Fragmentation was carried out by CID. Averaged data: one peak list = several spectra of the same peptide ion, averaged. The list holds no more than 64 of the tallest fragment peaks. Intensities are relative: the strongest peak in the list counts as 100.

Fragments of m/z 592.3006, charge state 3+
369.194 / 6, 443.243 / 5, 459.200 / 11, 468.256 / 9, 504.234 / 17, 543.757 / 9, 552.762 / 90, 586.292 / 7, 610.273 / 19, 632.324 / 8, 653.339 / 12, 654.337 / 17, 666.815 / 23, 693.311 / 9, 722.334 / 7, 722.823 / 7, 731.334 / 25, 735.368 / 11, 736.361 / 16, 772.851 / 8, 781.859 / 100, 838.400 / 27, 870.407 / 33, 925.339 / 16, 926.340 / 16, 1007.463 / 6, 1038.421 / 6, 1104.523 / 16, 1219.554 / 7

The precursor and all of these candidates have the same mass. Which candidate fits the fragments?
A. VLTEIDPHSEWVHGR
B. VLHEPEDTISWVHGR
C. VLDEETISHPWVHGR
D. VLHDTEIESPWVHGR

The answer is A, VLTEIDPHSEWVHGR.

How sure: almost certain
Identified fragments: 369.194 y3; 468.256 y4; 654.337 y5; 870.407 y7; 1007.463 y8; 504.234 y8^2+; 1104.523 y9; 552.762 y9^2+; 610.273 y10^2+; 666.815 y11^2+; 731.334 y12^2+; 781.859 y13^2+; 838.400 y14^2+; 443.243 b4; 543.757 y9-H2O^2+; 722.334 y12-H2O^2+; 722.823 y12-NH3^2+; 772.851 y13-H2O^2+; 653.339 b6-H2O; 586.292 prec-H2O^3+; 459.200 int(TEID)